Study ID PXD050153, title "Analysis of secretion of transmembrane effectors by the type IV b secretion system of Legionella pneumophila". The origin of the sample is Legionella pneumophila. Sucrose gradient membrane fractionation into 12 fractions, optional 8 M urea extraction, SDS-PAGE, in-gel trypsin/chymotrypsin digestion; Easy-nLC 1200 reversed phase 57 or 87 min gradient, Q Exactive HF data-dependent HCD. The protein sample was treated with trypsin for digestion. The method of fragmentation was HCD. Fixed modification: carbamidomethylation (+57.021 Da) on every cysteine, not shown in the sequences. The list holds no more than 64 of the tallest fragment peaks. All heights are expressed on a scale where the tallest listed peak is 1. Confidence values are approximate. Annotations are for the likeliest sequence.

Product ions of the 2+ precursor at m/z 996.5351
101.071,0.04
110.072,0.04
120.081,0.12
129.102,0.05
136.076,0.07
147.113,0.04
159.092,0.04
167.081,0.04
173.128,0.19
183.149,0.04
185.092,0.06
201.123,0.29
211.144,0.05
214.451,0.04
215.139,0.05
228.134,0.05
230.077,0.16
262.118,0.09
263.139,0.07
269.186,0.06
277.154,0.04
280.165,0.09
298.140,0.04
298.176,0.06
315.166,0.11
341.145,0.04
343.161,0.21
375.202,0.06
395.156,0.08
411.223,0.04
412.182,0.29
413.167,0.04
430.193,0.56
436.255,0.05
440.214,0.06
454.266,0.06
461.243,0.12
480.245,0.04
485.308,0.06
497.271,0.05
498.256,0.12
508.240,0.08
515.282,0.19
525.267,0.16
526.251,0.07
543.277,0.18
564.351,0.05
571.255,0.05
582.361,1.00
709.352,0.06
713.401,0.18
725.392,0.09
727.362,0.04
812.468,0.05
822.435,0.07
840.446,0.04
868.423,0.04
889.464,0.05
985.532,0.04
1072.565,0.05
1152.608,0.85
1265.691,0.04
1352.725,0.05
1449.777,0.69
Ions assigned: 147.113 -> y1 +K, 485.308 -> y4 +PQL, 582.361 -> y5 +P, 713.401 -> y6 +M, 812.468 -> y7 +V, 1152.608 -> y10 +PNE, 1265.691 -> y11 +I, 1352.725 -> y12 +S, 1449.777 -> y13 +P, 725.392 -> y13^2+, 201.123 -> b2 +SI, 315.166 -> b3 +N, 430.193 -> b4 +D, 543.277 -> b5 +L, 727.362 -> b7 +PS, 840.446 -> b8 +I, 129.102 -> y1-18, 298.140 -> b3-17, 412.182 -> b4-18, 413.167 -> b4-17, 525.267 -> b5-18, 526.251 -> b5-17, 709.352 -> b7-18, 822.435 -> b8-18, 173.128 -> a2, 515.282 -> a5, 167.081 -> PS-18 internal, 183.149 -> LP-28 internal, 185.092 -> PS internal, 211.144 -> LP internal, 228.134 -> IN internal, 230.077 -> ND internal, 280.165 -> LPS-18 internal, 298.176 -> LPS internal, 341.145 -> PNE internal, 343.161 -> IND internal, 436.255 -> PPQL internal, 440.214 -> NDLP internal, 571.255 -> PNEVM internal, 101.071 -> Imm-Q
Potential peptides:
1) SINDLPSIPNEVMPPQLK (highly likely, 90%)
Modified residues: none | Error: +8.0 ppm | Bond coverage: 12 of 17 | Measured neutral mass: 1991.056 Da | Cleavage: one end was not made by the enzyme